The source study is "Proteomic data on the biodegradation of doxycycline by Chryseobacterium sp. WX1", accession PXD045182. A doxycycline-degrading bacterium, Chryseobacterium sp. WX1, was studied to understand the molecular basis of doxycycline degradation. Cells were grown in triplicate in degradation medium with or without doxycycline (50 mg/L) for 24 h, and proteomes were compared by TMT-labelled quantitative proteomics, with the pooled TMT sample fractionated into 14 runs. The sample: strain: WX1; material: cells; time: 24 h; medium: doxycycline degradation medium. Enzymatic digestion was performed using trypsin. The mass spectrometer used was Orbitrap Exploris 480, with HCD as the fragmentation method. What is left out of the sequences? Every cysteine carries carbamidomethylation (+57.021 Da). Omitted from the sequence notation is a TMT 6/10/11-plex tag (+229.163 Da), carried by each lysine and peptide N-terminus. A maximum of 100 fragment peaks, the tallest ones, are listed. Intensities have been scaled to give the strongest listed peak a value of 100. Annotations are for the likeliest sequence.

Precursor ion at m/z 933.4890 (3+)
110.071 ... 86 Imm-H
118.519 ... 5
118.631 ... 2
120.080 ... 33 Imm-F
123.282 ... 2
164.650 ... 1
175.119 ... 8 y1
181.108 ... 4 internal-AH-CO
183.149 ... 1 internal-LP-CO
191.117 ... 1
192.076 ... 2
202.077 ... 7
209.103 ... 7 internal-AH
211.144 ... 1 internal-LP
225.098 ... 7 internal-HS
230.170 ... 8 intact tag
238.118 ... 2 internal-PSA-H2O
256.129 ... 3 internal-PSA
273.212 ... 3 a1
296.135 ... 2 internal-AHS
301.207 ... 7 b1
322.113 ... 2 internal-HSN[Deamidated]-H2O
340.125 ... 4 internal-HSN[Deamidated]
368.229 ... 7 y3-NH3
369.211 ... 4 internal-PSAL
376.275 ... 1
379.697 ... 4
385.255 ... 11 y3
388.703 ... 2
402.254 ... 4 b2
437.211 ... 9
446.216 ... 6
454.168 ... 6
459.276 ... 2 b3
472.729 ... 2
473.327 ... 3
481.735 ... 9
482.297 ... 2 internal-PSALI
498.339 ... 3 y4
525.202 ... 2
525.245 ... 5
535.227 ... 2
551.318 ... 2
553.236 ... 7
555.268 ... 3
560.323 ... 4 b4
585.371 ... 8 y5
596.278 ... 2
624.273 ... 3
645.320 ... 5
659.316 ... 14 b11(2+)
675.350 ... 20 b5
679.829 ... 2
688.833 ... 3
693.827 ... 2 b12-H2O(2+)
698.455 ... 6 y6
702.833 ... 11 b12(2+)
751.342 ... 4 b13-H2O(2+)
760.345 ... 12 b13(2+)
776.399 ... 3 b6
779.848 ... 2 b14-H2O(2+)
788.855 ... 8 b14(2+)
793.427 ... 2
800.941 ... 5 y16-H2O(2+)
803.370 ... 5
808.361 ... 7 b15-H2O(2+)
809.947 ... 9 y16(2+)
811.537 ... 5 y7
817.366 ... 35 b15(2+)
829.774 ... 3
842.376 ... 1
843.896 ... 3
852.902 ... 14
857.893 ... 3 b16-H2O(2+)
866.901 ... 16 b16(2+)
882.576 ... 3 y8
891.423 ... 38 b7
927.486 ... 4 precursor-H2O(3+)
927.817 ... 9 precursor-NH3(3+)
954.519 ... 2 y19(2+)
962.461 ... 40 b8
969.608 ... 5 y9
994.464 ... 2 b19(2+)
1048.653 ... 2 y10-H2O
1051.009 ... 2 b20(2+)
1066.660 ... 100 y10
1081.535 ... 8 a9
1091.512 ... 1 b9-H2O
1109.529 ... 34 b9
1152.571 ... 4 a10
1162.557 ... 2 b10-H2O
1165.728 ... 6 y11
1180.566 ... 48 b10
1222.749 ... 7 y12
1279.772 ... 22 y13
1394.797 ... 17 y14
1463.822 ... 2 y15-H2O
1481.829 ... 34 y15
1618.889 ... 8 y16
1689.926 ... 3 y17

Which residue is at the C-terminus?
Residue: arginine (R).

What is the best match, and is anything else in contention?
ATGTDTDAFAHSN[Deamidated]GGVPSALISLPLR (secure, 99%)

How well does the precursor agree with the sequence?
The computed m/z is 933.4889; the error is therefore +0.1 ppm.

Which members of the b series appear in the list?
b1, b2, b3, b4, b5, b6, b7, b8, b9, b10, b11, b12, b13, b14, b15, b16, b19 and b20.

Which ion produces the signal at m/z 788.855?
Peak m/z 788.855 -> b14(2+): the first 14 residues (ATGTDTDAFAHSNG), charge 2+.

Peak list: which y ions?
y1, y3, y4, y5, y6, y7, y8, y9, y10, y11, y12, y13, y14, y15, y16, y17 and y19.